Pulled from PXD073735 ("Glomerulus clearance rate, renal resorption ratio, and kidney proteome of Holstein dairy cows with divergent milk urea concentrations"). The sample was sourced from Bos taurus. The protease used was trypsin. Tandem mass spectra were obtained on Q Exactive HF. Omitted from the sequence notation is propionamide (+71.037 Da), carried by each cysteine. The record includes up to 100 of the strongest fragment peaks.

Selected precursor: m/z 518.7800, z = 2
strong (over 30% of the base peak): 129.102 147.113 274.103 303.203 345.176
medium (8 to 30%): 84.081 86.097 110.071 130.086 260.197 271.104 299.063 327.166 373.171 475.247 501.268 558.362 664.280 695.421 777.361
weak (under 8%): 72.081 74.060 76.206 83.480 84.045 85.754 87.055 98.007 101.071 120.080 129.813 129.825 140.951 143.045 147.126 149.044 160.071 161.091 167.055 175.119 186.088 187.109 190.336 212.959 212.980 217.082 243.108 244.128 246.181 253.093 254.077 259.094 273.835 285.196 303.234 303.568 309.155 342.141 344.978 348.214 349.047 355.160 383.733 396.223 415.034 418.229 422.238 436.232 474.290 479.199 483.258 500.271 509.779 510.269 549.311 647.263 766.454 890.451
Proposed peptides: {"[+27.9949]-NQAHGQLLK": 0.90}
Mods: formylation on the N-terminus | Formula: C44H73N15O14 | Precursor error: -0.7 ppm | Matched intensity: 42% | Backbone bonds with an ion: 7 of 8 | Protein: Glycerol-3-phosphate dehydrogenase [NAD(+)], cytoplasmic (GPD1, Q5EA88) | Residues: 170-178 | Organism: Bos taurus | Measured neutral mass: 1035.545 Da | Order taken from the database: G5-Q6
Fragment annotation: {"y1": 147.113, "y2": 260.197, "y5": 558.362, "y6": 695.421, "y6++": 348.214, "y7": 766.454, "y7++": 383.733, "b1": 143.045, "b2": 271.104, "b3": 342.141, "b4": 479.199, "b6": 664.280, "b7": 777.361, "b8": 890.451, "y1-H2O": 129.102, "y1-NH3": 130.086, "b2-H2O": 253.093, "b2-NH3": 254.077, "a2": 243.108, "parent-H2O++": 509.779, "parent-NH3++": 510.269, "internal HGQL": 436.232, "immonium Q-NH3": 84.045, "immonium K-NH3": 84.081, "immonium L/I": 86.097, "immonium N": 87.055, "immonium Q": 101.071, "immonium H": 110.071}